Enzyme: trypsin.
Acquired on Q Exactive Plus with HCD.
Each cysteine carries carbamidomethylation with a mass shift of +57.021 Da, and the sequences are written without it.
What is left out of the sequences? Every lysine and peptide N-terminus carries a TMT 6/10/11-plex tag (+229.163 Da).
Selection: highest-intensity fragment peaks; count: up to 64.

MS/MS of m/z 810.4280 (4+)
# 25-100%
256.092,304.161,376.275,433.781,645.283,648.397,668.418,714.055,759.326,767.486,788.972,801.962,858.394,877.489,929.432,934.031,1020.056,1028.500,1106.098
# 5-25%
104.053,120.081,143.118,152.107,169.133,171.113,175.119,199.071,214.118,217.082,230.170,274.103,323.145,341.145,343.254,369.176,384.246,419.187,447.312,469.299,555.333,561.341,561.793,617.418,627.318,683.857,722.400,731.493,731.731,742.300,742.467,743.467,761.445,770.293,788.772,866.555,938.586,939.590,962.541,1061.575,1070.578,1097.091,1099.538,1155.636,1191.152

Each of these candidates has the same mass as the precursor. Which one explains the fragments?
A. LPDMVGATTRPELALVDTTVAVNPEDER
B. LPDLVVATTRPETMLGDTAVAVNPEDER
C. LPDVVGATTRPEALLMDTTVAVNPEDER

Answer: B

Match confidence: 0.99
Peaks accounted for:
929.432	y(8)
759.326	y(6)
645.283	y(5)
877.489	b(14)^2+
858.394	y(7)
304.161	y(2)
934.031	b(15)^2+
1028.500	y(9)
1106.098	b(19)^2+
648.397	b(10)^2+
767.486	b(5)
1020.056	b(17)^2+
256.092	int GDT-H2O
668.418	b(4)
343.254	b(1)
171.113	int VA
962.541	b(16)^2+
1061.575	b(18)-H2O^2+
175.119	y(1)
230.170	intact tag
1070.578	b(18)^2+
143.118	int VA-CO
555.333	b(3)
742.300	y(6)-NH3
761.445	b(12)^2+
1155.636	b(20)^2+
199.071	int DT-H2O
104.053	imm(M)
1099.538	y(10)
274.103	int GDT
323.145	y(5)^2+
1191.152	b(21)^2+
341.145	int NPE
419.187	y(3)
1097.091	b(19)-H2O^2+
866.555	b(6)
214.118	int VN
217.082	int DT